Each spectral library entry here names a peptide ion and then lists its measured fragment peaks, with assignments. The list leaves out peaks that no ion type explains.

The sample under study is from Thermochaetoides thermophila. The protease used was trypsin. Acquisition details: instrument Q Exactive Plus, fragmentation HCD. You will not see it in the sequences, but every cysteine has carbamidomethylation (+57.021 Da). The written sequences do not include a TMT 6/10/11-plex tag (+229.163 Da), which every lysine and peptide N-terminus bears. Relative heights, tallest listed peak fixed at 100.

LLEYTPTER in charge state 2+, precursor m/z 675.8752
849.491;100 b5+,
175.119;89 y1+,
230.170;87 whole tag,
1008.498;85 y8+,
343.253;69 b1+,
585.380;68 b3+,
748.443;60 b4+,
766.372;56 y6+,
895.414;44 y7+,
315.258;41 a1+,
485.234;40 y4-NH3+,
456.337;34 b2+,
666.871;31 parent-H2O++,
1176.627;27 b8+,
502.261;26 y4+,
603.308;14 y5+,
831.481;13 b5-H2O+,
1047.591;13 b7+,
821.497;12 a5+,
557.384;10 a3+,
720.451;10 a4+,
287.134;10 y2-NH3+,
136.075;10 immonium Y
Posterior probability: 0.99

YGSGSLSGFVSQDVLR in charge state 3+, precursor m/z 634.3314
717.388;100 y6+,
938.477;62 b8+,
681.339;58 b5+,
816.456;52 y7+,
120.080;52 immonium F,
794.423;22 b6+,
663.328;21 b5-H2O+,
1020.544;21 y9+,
1085.544;20 b9+,
230.170;18 whole tag,
1107.577;17 y10+,
175.119;16 y1+,
630.355;16 y5+,
881.455;16 b7+,
963.522;14 y8+,
387.270;13 y3+,
594.308;13 b4+,
653.345;11 a5+,
502.298;10 y4+,
920.467;10 b8-H2O+,
766.431;9 a6+,
1057.550;9 a9+,
331.124;6 internal-SQD
Posterior probability: 0.90

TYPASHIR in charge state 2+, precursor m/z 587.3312
578.821;100 parent-NH3++,
175.119;98 y1+,
680.383;92 y6+,
749.401;76 b5+,
886.460;59 b6+,
230.169;56 whole tag,
843.445;53 y7+,
331.217;52 b1+,
494.280;50 b2+,
110.071;47 immonium H,
443.733;45 b6++,
434.729;27 b6-H2O++,
662.369;25 b4+,
578.326;24 parent-H2O++,
731.391;20 b5-H2O+,
303.222;20 a1+,
565.319;19 y5-H2O+,
858.466;18 a6+,
466.286;16 a2+,
500.275;15 b7++,
408.234;12 y3-NH3+
Posterior probability: 0.99